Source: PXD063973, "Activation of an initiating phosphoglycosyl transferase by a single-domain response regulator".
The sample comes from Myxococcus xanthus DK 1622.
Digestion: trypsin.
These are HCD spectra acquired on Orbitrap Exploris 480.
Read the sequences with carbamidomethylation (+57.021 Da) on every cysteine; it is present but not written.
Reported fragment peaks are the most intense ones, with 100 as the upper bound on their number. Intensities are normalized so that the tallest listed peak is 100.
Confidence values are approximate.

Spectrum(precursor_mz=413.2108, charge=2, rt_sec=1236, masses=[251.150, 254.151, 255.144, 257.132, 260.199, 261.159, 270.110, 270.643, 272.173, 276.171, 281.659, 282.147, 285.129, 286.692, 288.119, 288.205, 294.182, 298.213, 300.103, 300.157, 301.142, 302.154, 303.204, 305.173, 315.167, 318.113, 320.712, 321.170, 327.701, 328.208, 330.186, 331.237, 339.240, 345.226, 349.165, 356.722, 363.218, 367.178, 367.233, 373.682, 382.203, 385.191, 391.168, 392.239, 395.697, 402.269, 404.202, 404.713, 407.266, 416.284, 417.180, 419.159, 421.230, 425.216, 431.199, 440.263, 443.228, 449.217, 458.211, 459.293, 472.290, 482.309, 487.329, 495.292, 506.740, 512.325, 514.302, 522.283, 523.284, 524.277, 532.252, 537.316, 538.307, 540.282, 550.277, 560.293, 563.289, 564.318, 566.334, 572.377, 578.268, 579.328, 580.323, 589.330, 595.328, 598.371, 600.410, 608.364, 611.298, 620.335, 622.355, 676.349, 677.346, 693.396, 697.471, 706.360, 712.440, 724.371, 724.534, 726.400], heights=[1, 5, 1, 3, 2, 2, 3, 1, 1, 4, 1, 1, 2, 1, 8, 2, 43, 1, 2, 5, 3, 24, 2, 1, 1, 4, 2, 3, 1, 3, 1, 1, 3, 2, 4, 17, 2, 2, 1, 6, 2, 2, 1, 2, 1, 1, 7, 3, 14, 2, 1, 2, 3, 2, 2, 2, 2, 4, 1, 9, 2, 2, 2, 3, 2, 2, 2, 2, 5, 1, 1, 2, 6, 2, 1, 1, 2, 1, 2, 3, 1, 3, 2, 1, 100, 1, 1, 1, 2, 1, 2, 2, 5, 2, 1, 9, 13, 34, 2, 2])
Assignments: {"y2 +FK": 294.182, "y3 +L": 407.266, "y4 +M": 538.307, "y5 +G": 595.328, "y6 +E": 724.371, "b3 +TEG": 288.119, "b4 +M": 419.159, "y2-H2O": 276.171, "y6-H2O": 706.360, "b3-H2O": 270.110, "a4": 391.168, "internal LF": 261.159, "internal EGM-H2O": 300.103, "internal GML": 302.154, "internal EGM": 318.113, "internal EGML": 431.199}
Peptide: TEGMLFK, 0.99
Modifications: none; Formula: C37H60N8O11S; Share of listed intensity explained: 55%; Cleavages seen: 5 of 6; Protein's organism: Myxococcus xanthus
Apparently also in the isolation window: DAKQPPLALVGK, charge 3, m/z 412.92; its peaks: y3 303.204, b3 315.167, b4 443.228, b5 540.282, y6 600.410